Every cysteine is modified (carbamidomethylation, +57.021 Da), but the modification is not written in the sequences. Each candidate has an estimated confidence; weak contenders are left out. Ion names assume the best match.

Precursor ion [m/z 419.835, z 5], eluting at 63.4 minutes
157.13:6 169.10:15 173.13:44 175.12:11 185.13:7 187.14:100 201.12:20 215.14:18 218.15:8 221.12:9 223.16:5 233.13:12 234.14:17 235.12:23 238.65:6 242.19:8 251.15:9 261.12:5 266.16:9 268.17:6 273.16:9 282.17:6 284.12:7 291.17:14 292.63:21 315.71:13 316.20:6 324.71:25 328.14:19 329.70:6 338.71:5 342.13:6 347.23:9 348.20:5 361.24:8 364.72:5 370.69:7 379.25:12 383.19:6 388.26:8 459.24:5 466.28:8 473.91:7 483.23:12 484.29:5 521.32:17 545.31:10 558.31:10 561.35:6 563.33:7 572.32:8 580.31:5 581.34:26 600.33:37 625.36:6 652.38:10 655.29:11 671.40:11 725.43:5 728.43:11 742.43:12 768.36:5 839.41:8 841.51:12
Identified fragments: y2 234.14 | b4 2+ 238.65 | b2 266.16 | b5-H2O 2+ 273.16 | b5 2+ 282.17 | y5 2+ 291.17 | b6-H2O 2+ 329.70 | b6 2+ 338.71 | y3 347.23 | internal-PHI 348.20 | b3-H2O 361.24 | b3 379.25 | y4-H2O 466.28 | y13 3+ 473.91 | y4 484.29 | b5-H2O 545.31 | b5 563.33 | y11 2+ 580.31 | y5 581.34 | y6 652.38 | internal-PYAHDA 655.29
Candidates, best first:
- HKLPSLPYAHDALAPHISK | near certain
PTMs: none
Formula: C97H151N27O25
Theoretical neutral mass: 2094.1374 Da
Intensity explained: 25%
Bonds covered: 11 of 18
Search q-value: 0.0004
Taxon: Cupriavidus metallidurans

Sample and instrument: The sample was obtained from Cupriavidus metallidurans CH34. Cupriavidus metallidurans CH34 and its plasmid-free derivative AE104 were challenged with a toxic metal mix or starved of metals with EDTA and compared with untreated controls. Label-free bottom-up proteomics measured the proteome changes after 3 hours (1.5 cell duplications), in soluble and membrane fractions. The sample: medium: Tris-buffered mineral salt medium with sodium gluconate. Proteolysis: trypsin. Instrument = Orbitrap Exploris 480; fragmentation = HCD.